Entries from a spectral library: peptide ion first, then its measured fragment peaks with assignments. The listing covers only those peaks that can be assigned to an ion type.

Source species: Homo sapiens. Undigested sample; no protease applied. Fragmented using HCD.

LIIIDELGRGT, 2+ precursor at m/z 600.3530
1) 199.181; I=0.89 "a2+"
2) 227.175; I=0.77 "b2+"
3) 340.260; I=0.17 "b3+"
4) 390.211; I=0.16 "y4+"
5) 503.299; I=0.13 "y5+"
6) 632.336; I=0.29 "y6+"
7) 747.364; I=0.79 "y7+"
8) 860.448; I=0.82 "y8+"
9) 973.531; I=1.00 "y9+"
10) 1086.620; I=0.06 "y10+"
How sure: 0.90
Other possibilities: LILIDELGRGT - 0.10

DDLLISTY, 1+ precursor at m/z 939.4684
1) 136.076; I=0.02 "immonium Y"
2) 189.087; I=0.03 "internal ST"
3) 199.181; I=0.05 "internal LL-CO"
4) 201.124; I=0.03 "internal IS"
5) 227.175; I=0.04 "internal LL"
6) 231.061; I=0.10 "b2+"
7) 265.119; I=0.04 "y2-H2O+"
8) 283.129; I=0.04 "y2+"
9) 314.206; I=0.02 "internal LIS"
10) 316.149; I=0.15 "a3+"
11) 342.201; I=0.02 "internal DLL"
12) 344.145; I=1.00 "b3+"
13) 429.234; I=0.05 "a4+"
14) 457.230; I=0.25 "b4+"
15) 570.311; I=0.02 "b5+"
How sure: 0.98

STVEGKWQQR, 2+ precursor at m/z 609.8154
1) 161.092; I=0.14 "a2+"
2) 171.076; I=0.12 "b2-H2O+"
3) 175.119; I=0.11 "y1+"
4) 186.124; I=0.09 "internal GK"
5) 189.087; I=0.33 "b2+"
6) 201.122; I=0.08 "internal TV"
7) 229.118; I=0.11 "internal VE"
8) 270.144; I=0.44 "b3-H2O+"
9) 288.155; I=0.09 "b3+"
10) 303.178; I=0.06 "y2+"
11) 401.722; I=0.15 "y6++"
12) 417.198; I=0.05 "b4+"
13) 431.236; I=0.18 "y3+"
14) 457.236; I=0.20 "y7-H2O++"
15) 466.241; I=0.18 "y7++"
16) 515.775; I=0.43 "y8++"
17) 566.299; I=0.15 "y9++"
18) 600.286; I=0.07 "y4-NH3+"
19) 600.811; I=0.16 "p-H2O++"
20) 601.301; I=0.20 "p-NH3++"
21) 617.315; I=0.61 "y4+"
22) 745.404; I=0.17 "y5+"
23) 788.390; I=0.05 "b7+"
24) 802.432; I=1.00 "y6+"
25) 913.466; I=0.06 "y7-H2O+"
26) 931.475; I=0.89 "y7+"
27) 1030.541; I=0.32 "y8+"
How sure: 0.99